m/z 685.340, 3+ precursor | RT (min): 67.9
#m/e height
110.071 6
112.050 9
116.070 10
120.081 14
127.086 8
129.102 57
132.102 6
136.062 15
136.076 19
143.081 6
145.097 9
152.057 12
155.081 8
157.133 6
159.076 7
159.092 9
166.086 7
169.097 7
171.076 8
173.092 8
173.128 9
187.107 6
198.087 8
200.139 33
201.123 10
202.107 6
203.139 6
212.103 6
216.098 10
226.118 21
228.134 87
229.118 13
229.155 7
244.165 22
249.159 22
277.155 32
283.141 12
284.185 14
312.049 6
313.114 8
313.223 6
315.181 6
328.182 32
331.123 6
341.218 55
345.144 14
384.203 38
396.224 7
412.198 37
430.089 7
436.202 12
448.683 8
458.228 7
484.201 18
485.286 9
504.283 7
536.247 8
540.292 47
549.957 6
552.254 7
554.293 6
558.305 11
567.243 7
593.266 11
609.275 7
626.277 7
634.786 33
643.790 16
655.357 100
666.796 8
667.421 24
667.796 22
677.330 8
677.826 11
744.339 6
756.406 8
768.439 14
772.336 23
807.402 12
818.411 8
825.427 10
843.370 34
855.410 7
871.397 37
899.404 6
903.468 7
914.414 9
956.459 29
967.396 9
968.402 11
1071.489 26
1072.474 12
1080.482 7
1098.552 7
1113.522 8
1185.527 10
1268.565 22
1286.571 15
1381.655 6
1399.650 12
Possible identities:
1) TAQNHGYALDNTLPAGWKP (prob. 0.99)
Mods: none
Chemical formula: C92H136N26O28
Backbone bonds with an ion: 13 of 18
Protein match: Carbamoyl-phosphate synthase [ammonia], mitochondrial (CPS1, P31327)
Position in protein: 333-351
Precursor neutral mass: 2052.998 Da
Order taken from the database: T1-A2, Q3-H5, A15-W17
Fragment annotation:
- immonium H, 110.071
- y1, 116.070
- immonium Y, 136.076
- a2, 145.097
- b2-H2O, 155.081
- immonium W, 159.092
- b2, 173.092
- internal-PAG, 226.118
- y2, 244.165
- b3-H2O, 283.141
- internal-DNT-H2O, 313.114
- y6^2, 328.182
- internal-DNT, 331.123
- internal-PAGW, 412.198
- b10^2, 536.247
- internal-PAGWK, 540.292
- b5, 552.254
- y5, 558.305
- b11^2, 593.266
- b6, 609.275
- b12-H2O^2, 634.786
- b12^2, 643.790
- y6, 655.357
- a7, 744.339
- y7, 768.439
- b7, 772.336
- b8, 843.370
- b9, 956.459
- b10, 1071.489
- y10, 1098.552
- b11, 1185.527
- b12-H2O, 1268.565
- b12, 1286.571
- b13-H2O, 1381.655
- b13, 1399.650

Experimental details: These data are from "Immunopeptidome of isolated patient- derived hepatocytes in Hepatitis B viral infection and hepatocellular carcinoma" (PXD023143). Sample: Homo sapiens. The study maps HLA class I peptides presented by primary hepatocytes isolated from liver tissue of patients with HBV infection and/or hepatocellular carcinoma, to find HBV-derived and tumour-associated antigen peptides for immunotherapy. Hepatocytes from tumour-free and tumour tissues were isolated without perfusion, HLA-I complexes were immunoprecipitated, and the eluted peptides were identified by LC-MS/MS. Recorded for this sample: extract: HLA-I bound peptides (immunoprecipitation). Data were acquired on peptides that had not been treated with a protease. Peptides were fragmented with HCD and the spectra were recorded on Orbitrap Fusion Lumos.